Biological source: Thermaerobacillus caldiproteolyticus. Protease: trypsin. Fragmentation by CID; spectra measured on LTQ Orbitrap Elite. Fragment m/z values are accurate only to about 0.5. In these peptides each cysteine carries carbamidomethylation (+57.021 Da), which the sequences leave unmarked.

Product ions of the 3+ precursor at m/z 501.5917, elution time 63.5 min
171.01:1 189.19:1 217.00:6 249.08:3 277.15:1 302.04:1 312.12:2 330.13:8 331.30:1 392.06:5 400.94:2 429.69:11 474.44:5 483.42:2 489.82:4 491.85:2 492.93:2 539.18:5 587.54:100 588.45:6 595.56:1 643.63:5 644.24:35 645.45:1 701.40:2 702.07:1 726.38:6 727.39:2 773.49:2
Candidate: TDLPEFRPGDTVR (prob. 99%)
PTMs: none | Formula: C65H103N19O22 | Error: +0.5 ppm | Intensity explained: 78% | Backbone bonds with an ion: 6 of 12 | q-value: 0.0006 | From protein: Large ribosomal subunit protein bL19 (rplS, A0A7W0BXH4) | Residues the ladder does not order: P4-E5, P8-R13
Peak labels:
  587.54 y10^2
  644.24 y6
  429.69 y11^3
  330.13 b3
  217.00 b2
  474.44 y8^2
  643.63 y11^2
  701.40 y12^2
  400.94 y7^2